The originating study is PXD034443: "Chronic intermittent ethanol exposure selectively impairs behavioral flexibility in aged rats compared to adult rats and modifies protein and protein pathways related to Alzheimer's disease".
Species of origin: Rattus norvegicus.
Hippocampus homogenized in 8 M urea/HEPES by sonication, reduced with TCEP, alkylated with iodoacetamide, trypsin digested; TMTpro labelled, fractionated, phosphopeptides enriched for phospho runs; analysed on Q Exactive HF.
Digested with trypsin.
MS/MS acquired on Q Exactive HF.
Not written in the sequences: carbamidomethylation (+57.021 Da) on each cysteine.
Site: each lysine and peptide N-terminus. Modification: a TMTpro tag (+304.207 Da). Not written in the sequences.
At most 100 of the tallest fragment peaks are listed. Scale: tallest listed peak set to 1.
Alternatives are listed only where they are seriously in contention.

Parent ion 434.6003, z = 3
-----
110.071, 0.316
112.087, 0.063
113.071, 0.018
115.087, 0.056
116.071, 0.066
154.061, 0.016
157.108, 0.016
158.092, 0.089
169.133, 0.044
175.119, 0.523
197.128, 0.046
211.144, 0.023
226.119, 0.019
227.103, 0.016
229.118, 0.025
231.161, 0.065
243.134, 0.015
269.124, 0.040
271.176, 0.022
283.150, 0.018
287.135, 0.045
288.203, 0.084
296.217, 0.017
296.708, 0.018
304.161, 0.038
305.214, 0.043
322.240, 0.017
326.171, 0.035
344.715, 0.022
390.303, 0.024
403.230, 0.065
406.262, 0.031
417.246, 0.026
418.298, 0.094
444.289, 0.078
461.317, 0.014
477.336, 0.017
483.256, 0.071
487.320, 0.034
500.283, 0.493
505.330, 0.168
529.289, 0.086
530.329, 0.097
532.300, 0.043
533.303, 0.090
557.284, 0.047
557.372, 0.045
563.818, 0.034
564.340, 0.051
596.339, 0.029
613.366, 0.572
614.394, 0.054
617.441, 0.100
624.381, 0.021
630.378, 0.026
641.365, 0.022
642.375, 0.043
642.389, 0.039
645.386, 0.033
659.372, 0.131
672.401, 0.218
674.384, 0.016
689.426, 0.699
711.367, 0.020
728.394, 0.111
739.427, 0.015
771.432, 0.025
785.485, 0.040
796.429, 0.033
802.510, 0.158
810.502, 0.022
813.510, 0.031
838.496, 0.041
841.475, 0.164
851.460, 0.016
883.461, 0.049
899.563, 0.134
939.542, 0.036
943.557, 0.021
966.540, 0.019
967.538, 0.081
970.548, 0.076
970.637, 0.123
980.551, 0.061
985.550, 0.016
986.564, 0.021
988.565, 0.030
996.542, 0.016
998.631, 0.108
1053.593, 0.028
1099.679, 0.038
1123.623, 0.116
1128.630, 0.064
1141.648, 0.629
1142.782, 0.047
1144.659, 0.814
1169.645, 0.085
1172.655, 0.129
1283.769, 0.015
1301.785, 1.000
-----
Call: RLDLPVER
Conf.: 99%
Mods: only the fixed ones
Molecular formula: C51[13C]7H101N15[15N]2O16
Monoisotopic mass: 1300.7788 Da
Error: +0.2 ppm
Share of listed intensity explained: 51%
Bonds covered: 7 of 7
Fragment matches: y1 +R (175.119), y2 +E (304.161), y3 +V (403.230), y4 +P (500.283), y5 +L (613.366), y6 +D (728.394), y7 +L (841.475), b1 +R (461.317), b1^2+ (231.161), b3 +LD (689.426), b4 +L (802.510), b5 +P (899.563), b6 +V (998.631), b7^2+ +E (564.340), y1-H2O (157.108), y1-NH3 (158.092), y2-NH3 (287.135), y4-NH3 (483.256), y5-NH3 (596.339), y6-NH3 (711.367), b2-NH3 (557.372), b3-NH3 (672.401), b4-NH3 (785.485), a6 (970.637), p (1301.785), int. DLP (326.171), Imm-R-NH3 (112.087), cleaved tag (305.214)